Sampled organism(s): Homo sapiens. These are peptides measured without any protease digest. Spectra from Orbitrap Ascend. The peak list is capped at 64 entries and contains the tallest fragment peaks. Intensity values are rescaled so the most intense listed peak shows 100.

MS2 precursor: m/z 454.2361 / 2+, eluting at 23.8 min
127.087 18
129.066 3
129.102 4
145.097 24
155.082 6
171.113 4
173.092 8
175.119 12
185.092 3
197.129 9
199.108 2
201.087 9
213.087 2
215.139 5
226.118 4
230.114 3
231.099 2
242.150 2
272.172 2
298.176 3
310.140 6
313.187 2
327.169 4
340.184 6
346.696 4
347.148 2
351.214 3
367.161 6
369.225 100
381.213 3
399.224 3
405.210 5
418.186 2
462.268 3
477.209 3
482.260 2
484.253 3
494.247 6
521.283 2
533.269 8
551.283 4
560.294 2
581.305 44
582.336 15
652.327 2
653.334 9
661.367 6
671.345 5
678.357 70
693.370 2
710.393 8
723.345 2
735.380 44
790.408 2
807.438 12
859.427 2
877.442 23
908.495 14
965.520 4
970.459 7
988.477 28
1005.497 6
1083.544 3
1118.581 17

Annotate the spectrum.
- 175.119: y1 +R
- 272.172: y2 +P
- 369.225: y3 +P
- 484.253: y4 +D
- 581.305: y5 +P
- 678.357: y6 +P
- 735.380: y7 +G
- 173.092: b2 +TA
- 230.114: b3 +G
- 327.169: b4 +P
- 351.214: y3-H2O
- 155.082: b2-H2O
- 145.097: a2
- 129.066: internal AG
- 185.092: internal PD-CO
- 213.087: internal PD
- 226.118: internal AGP
- 310.140: internal PPD
- 367.161: internal GPPD

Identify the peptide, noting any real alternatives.
TAGPPDPPR (very high, 99%)

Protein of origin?
Coiled-coil domain-containing protein 120 (CCDC120, Q96HB5), residues 411 to 419.

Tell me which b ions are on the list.
b2, b3 and b4.